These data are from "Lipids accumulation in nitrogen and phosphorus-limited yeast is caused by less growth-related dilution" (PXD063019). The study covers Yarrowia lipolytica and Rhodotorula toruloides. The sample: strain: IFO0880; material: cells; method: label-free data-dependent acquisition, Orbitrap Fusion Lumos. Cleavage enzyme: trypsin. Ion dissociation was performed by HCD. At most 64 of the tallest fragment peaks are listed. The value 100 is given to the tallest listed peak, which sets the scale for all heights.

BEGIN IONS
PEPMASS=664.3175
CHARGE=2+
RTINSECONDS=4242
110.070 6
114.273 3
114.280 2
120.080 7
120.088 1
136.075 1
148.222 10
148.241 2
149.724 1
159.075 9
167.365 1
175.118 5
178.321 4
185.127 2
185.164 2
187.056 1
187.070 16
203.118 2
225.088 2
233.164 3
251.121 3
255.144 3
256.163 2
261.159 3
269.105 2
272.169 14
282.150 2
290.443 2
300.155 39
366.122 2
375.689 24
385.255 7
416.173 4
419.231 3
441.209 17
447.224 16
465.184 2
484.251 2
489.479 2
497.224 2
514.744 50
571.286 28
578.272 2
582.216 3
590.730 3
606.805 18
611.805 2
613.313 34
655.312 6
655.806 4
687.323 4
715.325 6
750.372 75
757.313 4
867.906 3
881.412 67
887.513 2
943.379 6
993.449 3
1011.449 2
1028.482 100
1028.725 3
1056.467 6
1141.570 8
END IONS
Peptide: DAIFMHC[Nethylmaleimide]LPR
Conf.: 0.99
Also possible: none close
Modified residues: N-ethylmaleimide on C7
Molecular formula: C59H90N16O15S2
Precursor mass error: -0.6 ppm
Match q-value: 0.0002
Order not fixed by the main ion series: none
Interpreted peaks:
110.070: imm H
120.080: imm F
159.075: a2
175.118: y1
185.127: int AI
187.070: b2
233.164: int IF-CO
255.144: y2-NH3
261.159: int IF
269.105: int MH
272.169: y2
300.155: b3
366.122: int HC[Nethylmaleimide]
375.689: y5^2+
385.255: y3
416.173: int FMH
419.231: a4
441.209: y6^2+
447.224: b4
514.744: y7^2+
571.286: y8^2+
606.805: y9^2+
613.313: y4
655.312: parent-H2O^2+
655.806: parent-NH3^2+
687.323: a6
715.325: b6
750.372: y5
881.412: y6
943.379: b7
1011.449: y7-NH3
1028.482: y7
1056.467: b8
1141.570: y8